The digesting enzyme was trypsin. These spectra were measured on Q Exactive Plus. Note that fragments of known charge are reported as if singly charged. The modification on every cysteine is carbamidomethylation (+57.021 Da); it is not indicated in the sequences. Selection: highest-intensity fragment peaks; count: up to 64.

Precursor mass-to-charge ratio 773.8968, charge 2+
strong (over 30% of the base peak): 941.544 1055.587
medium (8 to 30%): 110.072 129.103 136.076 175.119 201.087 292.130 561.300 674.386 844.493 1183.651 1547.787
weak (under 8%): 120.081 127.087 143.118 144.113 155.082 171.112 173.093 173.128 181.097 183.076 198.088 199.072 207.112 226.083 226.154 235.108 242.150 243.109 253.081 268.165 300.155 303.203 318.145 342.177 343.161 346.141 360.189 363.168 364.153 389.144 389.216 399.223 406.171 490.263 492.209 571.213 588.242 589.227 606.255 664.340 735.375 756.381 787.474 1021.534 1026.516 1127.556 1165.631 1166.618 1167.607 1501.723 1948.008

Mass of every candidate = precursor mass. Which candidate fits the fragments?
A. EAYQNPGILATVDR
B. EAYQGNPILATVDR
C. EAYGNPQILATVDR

A
Matched b and y ions: 14 for A, 11 for B and 9 for C.

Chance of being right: 99%
Assignments: y1 at 175.119 | y3 at 389.216 | y4 at 490.263 | y5 at 561.300 | y6 at 674.386 | y7 at 787.474 | y8 at 844.493 | y9 at 941.544 | y10 at 1055.587 | y11 at 1183.651 | b2 at 201.087 | b3 at 364.153 | b4 at 492.209 | b5 at 606.255 | y11-18 at 1165.631 | y11-17 at 1166.618 | b2-18 at 183.076 | b3-18 at 346.141 | b5-18 at 588.242 | b5-17 at 589.227 | a2 at 173.093 | int PG-28 at 127.087 | int GI-28 at 143.118 | int PG at 155.082 | int GI at 171.112 | int AY-28 at 207.112 | int AY at 235.108 | int QN at 243.109 | int PGI at 268.165 | int YQ at 292.130 | int AYQ at 363.168 | int YQN at 406.171 | imm(Y) at 136.076